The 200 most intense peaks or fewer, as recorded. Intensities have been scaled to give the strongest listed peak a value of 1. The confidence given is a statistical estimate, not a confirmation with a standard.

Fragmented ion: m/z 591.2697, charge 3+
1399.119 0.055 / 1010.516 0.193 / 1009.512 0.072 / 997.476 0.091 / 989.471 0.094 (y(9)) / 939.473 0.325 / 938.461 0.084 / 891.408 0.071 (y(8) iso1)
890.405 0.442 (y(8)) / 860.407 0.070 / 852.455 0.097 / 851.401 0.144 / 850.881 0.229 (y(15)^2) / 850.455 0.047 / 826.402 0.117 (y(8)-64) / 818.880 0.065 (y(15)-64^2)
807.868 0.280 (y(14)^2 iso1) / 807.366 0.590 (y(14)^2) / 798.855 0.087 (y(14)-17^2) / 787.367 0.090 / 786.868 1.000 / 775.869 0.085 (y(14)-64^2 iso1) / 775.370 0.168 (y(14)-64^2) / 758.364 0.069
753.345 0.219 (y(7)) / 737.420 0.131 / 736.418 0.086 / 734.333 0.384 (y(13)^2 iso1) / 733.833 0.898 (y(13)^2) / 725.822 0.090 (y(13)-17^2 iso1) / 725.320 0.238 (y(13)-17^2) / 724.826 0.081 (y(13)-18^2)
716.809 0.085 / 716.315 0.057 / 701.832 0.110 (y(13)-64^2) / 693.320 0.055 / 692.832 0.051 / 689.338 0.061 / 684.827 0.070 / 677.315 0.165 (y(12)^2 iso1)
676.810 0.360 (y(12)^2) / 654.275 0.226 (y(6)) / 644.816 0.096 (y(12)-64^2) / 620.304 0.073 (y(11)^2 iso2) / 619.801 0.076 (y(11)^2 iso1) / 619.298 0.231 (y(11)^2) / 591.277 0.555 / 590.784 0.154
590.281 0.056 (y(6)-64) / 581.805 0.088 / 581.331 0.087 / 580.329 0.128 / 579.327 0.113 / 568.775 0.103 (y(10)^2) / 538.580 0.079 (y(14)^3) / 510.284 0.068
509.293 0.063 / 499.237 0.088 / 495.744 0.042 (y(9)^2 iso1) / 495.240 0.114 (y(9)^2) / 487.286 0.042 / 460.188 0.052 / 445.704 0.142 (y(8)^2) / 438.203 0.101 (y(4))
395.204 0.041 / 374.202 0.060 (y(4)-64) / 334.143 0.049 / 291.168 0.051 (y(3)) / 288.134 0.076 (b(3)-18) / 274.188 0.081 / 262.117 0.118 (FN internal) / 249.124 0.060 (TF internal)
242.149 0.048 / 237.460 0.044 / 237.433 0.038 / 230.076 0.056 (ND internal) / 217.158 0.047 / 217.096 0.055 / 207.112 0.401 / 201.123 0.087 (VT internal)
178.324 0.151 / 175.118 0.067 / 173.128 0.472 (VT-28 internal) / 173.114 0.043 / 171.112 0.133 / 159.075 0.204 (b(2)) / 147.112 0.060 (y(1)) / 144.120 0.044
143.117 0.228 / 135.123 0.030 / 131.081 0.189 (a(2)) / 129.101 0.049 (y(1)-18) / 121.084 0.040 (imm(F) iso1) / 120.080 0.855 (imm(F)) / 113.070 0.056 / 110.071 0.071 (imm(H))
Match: ASFNDTFVHVTDM[Oxidation]SGK (confident, 99%)
Chemical formula: C76H114N20O27S | Precursor mass error: -0.6 ppm | Share of listed intensity explained: 59% | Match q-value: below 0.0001

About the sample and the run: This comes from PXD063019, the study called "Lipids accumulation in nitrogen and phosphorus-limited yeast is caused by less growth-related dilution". Species in the dataset: Yarrowia lipolytica and Rhodotorula toruloides. Sample details: strain: IFO0880; material: cells; method: label-free data-dependent acquisition, Orbitrap Fusion Lumos. The enzyme used for digestion was trypsin. Fragmentation was done with HCD.